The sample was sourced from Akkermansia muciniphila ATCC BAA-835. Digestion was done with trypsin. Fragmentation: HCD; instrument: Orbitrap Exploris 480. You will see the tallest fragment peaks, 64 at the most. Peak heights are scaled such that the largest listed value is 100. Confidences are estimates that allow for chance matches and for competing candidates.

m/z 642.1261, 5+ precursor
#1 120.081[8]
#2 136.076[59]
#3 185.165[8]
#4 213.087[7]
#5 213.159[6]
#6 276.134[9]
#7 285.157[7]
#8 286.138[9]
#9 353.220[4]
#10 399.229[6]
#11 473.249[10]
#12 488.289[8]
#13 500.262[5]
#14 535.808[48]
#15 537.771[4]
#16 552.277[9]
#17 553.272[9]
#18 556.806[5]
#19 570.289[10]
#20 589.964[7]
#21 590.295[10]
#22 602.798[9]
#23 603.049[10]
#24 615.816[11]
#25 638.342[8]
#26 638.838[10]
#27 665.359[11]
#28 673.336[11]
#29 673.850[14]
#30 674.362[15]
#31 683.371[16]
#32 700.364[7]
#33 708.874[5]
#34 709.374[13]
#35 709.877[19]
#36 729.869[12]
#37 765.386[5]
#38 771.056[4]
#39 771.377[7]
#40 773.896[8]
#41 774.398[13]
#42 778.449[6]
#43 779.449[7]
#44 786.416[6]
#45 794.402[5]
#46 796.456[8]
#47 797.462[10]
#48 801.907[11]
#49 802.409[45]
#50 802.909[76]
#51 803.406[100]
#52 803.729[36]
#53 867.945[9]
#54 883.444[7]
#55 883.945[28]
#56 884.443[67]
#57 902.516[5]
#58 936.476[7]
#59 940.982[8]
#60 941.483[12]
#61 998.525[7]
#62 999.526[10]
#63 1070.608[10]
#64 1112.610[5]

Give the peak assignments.
473.25 [y7²⁺], 537.77 [y8²⁺], 615.82 [y10²⁺], 673.34 [y11²⁺], 729.87 [y12²⁺], 786.42 [y13²⁺], 867.95 [y14²⁺], 936.48 [y15²⁺], 213.16 [b2], 488.29 [b4], 700.36 [b6], 185.17 [a2], 802.41 [prec⁴⁺], 286.14 [LDG internal], 771.38 [PEMKER internal], 120.08 [imm F], 136.08 [imm Y]

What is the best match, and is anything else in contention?
VIFQPDVPEYFHYILDGVEPEMKERR (prob. 0.99)
Probable second peptide in the scan: QGVIGDLLYGEAAYIHELRGQMK, charge 4, m/z 641.09; its peaks: 285.16 [b3], 570.29 [b6], 683.37 [b7], 796.46 [b8], 998.53 [y8]